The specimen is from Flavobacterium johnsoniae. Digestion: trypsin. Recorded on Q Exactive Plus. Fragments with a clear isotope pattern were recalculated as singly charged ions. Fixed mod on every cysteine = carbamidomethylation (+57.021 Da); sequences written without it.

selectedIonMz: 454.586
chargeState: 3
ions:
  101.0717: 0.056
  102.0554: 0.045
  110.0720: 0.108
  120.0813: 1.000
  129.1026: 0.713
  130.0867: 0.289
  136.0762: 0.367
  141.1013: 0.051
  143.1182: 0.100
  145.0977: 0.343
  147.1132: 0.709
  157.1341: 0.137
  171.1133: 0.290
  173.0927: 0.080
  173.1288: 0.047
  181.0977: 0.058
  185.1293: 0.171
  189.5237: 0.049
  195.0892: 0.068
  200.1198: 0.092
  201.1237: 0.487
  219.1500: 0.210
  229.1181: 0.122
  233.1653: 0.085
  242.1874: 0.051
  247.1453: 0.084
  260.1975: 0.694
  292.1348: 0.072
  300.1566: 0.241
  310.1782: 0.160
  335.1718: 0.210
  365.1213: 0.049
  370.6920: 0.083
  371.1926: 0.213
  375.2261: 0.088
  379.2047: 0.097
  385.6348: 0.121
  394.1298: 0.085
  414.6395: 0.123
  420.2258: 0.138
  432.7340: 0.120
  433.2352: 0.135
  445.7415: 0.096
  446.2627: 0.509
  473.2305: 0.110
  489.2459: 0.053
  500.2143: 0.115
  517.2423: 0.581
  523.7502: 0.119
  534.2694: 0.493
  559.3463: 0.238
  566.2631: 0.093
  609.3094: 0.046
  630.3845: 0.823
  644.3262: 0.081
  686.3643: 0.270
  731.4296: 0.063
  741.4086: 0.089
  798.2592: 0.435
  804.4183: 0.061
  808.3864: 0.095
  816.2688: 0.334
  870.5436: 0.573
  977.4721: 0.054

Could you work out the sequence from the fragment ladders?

Precursor (3+) at m/z 454.586: neutral mass 1360.736 Da.

y ions in order from the C-terminus, measured from water plus a proton (19.018):
y1 147.1132: +128.0954 = K
y2 260.1975: +113.0843 = L/I
y3 375.2261: +115.0286 = D
y4 446.2627: +71.0366 = A
y5 559.3463: +113.0836 = L/I
y6 630.3845: +71.0382 = A
y7 731.4296: +101.0451 = T
Remainder from the last y ion to MH+: 630.31 = a gap, left open

b-ion ladder, read starting at the N-terminus, from a single proton (1.007):
b ion 420.2258: +419.2185 = a gap, left open
b ion 534.2694: +114.0436 = N

From b 534.2694, y 731.4296 and the neutral mass: 97.05 = P

These singly charged ions give only part of the sequence: {419.2185}NPTALADLK. Read L as L or I.

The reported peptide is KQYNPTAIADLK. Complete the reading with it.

Gap 419.2185 -> KQY (419.217)
Peptide mass: 1360.735 Da (calculated).

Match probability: 99%
Interpreted peaks: 101.07 is imm Q; 129.10 is y1-H2O; 130.09 is y1-NH3; 136.08 is imm Y; 147.11 is y1; 242.19 is y2-H2O; 260.20 is y2; 300.16 is int(IAD); 371.19 is int(AIAD); 375.23 is y3; 420.23 is b3; 446.26 is y4; 517.24 is b4-NH3; 534.27 is b4; 559.35 is y5; 630.38 is y6; 731.43 is y7